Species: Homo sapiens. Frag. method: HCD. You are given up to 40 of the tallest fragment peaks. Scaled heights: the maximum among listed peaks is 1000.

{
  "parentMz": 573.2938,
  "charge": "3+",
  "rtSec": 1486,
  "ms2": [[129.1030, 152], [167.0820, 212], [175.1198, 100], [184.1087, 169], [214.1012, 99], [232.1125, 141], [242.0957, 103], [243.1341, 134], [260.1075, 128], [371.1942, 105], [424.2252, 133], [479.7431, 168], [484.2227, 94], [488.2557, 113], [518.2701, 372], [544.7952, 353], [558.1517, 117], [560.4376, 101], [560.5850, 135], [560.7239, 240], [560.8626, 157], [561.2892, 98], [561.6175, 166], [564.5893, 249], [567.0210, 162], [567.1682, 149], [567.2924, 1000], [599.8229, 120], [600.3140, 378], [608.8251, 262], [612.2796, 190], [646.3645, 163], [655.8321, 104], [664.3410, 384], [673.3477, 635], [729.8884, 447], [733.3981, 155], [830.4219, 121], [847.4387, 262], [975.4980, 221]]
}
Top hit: QMIEQLQNSKAVIQ[Deamidated]S
P(correct): 0.90
Calculated mass: 1716.8716 Da
Precursor mass error: -7.0 ppm
Explained intensity: 69%
Bonds covered: 9 of 14
Source protein: Tuftelin (TUFT1, Q9NNX1)
Location: 304-318
Measured neutral mass: 1716.860 Da
Order not shown by the fragments: Q1-M2, A11-S15
Peak labels: 518.2701: y5 | 646.3645: y6 +K | 733.3981: y7 +S | 847.4387: y8 +N | 424.2252: y8(2+) | 975.4980: y9 +Q | 488.2557: y9(2+) | 544.7952: y10(2+) +L | 608.8251: y11(2+) +Q | 673.3477: y12(2+) +E | 729.8884: y13(2+) +I | 260.1075: b2 +QM | 830.4219: y8-NH3 | 479.7431: y9-NH3(2+) | 599.8229: y11-H2O(2+) | 600.3140: y11-NH3(2+) | 664.3410: y12-H2O(2+) | 242.0957: b2-H2O | 484.2227: b4-H2O | 612.2796: b5-H2O | 232.1125: a2 | 567.2924: p-H2O(3+)